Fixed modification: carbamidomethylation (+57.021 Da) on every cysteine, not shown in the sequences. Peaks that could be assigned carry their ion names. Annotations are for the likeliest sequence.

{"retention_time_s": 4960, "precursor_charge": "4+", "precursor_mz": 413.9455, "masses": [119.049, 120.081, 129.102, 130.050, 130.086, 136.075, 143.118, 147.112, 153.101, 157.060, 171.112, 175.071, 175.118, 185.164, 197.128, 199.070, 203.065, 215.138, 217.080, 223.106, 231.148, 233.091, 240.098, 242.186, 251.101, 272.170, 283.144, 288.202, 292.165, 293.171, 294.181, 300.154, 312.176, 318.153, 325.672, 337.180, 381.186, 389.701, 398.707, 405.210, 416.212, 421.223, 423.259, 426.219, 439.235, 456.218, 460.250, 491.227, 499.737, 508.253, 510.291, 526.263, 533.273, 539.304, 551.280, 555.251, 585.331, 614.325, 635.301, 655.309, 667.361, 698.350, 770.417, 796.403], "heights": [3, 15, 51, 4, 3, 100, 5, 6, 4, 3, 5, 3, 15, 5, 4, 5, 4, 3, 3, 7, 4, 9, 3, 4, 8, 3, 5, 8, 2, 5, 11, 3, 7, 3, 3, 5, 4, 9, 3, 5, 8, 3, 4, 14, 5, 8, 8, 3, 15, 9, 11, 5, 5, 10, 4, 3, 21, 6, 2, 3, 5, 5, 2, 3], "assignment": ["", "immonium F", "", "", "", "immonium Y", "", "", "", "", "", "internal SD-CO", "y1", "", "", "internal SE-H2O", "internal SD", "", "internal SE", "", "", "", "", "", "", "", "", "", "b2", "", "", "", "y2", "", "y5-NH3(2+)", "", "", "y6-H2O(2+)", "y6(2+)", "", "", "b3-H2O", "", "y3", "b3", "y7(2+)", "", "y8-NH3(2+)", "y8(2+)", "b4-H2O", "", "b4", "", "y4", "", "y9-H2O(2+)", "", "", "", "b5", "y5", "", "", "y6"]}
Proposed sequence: KYFSESDEQINHR
Posterior probability: 99%
Formula: C71H105N21O25
Monoisotopic mass: 1651.7590 Da
Precursor mass error: -3.7 ppm
Share of listed intensity explained: 50%
Bonds covered: 11 of 12
Neutral mass: 1651.753 Da
Residues whose order the peaks leave open: K1-Y2

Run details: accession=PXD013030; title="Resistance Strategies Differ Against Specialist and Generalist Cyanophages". Recorded for this sample: organism: Synechococcus; treatment: cyanophage infection. Cleavage enzyme: trypsin. The spectra come from Q Exactive, and fragmentation was by HCD.